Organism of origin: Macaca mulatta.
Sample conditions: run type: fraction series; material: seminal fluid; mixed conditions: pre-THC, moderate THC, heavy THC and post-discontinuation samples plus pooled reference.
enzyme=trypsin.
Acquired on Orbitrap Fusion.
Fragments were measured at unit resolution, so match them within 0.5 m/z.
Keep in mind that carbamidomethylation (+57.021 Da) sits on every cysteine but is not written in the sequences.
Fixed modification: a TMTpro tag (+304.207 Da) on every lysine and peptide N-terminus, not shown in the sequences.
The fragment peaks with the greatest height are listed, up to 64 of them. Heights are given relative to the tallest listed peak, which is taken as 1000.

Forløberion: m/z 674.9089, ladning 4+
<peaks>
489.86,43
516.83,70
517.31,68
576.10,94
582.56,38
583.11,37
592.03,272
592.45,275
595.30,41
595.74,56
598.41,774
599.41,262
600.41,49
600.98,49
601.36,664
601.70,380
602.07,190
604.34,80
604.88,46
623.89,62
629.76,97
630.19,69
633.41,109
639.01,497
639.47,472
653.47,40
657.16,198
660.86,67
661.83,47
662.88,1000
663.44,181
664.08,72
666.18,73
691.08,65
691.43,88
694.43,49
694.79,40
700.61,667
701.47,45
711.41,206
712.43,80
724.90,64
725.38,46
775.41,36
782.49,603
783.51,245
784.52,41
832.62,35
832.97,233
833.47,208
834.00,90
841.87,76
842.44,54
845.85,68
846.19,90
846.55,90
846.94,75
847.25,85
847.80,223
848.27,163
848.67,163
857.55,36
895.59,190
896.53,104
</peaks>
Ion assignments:
y_5 598.41
y_6 +I 711.41
y_7 +A 782.49
y_8 +L 895.59
b_9^2 832.97
b_10^3 +H 601.36
b_11^3 +L 639.47
b_12^3 +A 662.88
b_13^3 +I 700.61
y_5+i 599.41
y_6+i 712.43
y_7+i 783.51
y_8+i 896.53
Ranked matches:
1. KIQTQLQTDHLAIPVINR, 99%
Chemical formula: C108[13C]14H208N30[15N]4O33
Calculated mass: 2695.5994 Da
Error: +2.6 ppm
Cleavages seen: 5 of 17
From protein: Aminopeptidase (ANPEP, F6VKN1)
Organism: Macaca mulatta
Neutral mass: 2695.606 Da
Stretches of unproven order: K1-D9, P14-R18